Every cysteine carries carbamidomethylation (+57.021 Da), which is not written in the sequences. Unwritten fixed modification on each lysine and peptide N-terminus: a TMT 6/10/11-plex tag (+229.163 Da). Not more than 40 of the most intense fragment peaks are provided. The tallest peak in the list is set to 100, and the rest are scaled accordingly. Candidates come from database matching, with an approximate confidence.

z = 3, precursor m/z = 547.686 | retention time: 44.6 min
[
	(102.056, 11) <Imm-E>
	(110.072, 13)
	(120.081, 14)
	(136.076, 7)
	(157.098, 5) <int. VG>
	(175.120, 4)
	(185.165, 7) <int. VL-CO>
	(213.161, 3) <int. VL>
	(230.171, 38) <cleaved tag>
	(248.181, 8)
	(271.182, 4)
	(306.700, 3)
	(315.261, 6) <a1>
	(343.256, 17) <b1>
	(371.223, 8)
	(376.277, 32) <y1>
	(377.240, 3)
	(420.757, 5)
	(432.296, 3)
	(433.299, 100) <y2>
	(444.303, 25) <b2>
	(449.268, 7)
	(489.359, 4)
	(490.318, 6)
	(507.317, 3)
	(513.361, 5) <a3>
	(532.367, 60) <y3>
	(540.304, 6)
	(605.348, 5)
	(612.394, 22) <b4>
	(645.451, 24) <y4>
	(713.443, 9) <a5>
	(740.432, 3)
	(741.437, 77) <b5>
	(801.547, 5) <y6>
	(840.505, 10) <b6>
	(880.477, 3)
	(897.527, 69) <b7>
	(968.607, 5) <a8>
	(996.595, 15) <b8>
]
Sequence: ITPAEVGVLVGK
Reliability: firm
Chemical formula: C70[13C]8H135N15[15N]2O20
Calculated monoisotopic mass: 1640.0278 Da
Intensity explained: 83%
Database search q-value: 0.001
From protein: Profilin-1 (PFN1, P07737)
Observed mass: 1640.036 Da
Specificity: one end was not made by the enzyme
Residues the ladder does not order: P3-A4

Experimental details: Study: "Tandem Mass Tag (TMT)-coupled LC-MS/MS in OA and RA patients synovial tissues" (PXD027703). Biological source: Homo sapiens. Sample conditions: run type: fraction series; material: synovial tissue; mixed groups: rheumatoid arthritis pools and osteoarthritis pools; extract: high pH reversed-phase peptide fraction. Protease: trypsin. The peptide ions were fragmented by HCD; the mass spectrometer was Q Exactive.